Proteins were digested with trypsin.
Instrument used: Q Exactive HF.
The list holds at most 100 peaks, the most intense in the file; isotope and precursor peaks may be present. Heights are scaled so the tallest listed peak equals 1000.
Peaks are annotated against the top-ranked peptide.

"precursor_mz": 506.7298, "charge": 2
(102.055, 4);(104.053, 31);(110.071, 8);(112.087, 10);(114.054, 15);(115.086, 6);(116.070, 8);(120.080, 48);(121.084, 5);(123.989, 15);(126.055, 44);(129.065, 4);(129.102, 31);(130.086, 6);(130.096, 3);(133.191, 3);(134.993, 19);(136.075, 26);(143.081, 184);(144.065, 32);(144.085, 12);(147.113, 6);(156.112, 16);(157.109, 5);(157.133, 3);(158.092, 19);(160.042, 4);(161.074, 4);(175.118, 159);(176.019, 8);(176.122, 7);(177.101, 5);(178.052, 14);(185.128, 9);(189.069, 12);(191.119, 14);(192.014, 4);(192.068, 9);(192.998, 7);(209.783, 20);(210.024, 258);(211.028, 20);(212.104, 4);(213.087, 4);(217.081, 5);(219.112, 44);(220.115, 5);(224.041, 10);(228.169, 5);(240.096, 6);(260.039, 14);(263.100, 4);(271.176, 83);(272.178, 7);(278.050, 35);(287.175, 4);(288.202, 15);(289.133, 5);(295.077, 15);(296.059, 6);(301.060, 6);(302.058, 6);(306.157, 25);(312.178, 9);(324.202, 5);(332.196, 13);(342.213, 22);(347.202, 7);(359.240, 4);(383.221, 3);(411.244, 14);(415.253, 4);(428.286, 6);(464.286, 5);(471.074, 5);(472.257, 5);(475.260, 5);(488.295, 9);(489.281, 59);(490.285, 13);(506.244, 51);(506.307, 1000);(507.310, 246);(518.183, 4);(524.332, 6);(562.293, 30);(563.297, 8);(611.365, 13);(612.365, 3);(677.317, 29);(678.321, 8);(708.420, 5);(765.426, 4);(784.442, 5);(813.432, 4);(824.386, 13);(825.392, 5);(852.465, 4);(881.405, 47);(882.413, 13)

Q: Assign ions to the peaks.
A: imm. M = 104.05 | imm. R-NH3 = 112.09 | imm. F = 120.08 | imm. F 13C = 121.08 | y1-H2O = 157.11 | y1-NH3 = 158.09 | a2 = 161.07 | y1 = 175.12 | y1 13C = 176.12 | b2 = 189.07 | y3 = 347.20 | y4 = 475.26 | y5 = 562.29 | y5 13C = 563.30 | y6 = 677.32 | y6 13C = 678.32 | y7 = 824.39 | y7 13C = 825.39 | y8 = 881.41 | y8 13C = 882.41

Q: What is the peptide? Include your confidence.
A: MGFDSQTAR, very high, 99%

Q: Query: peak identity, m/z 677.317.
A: m/z 677.317 = y6; the last 6 residues (DSQTAR), charge 1+.

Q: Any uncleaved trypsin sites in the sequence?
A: Zero missed sites.

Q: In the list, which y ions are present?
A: y1, y3, y4, y5, y6, y7 and y8.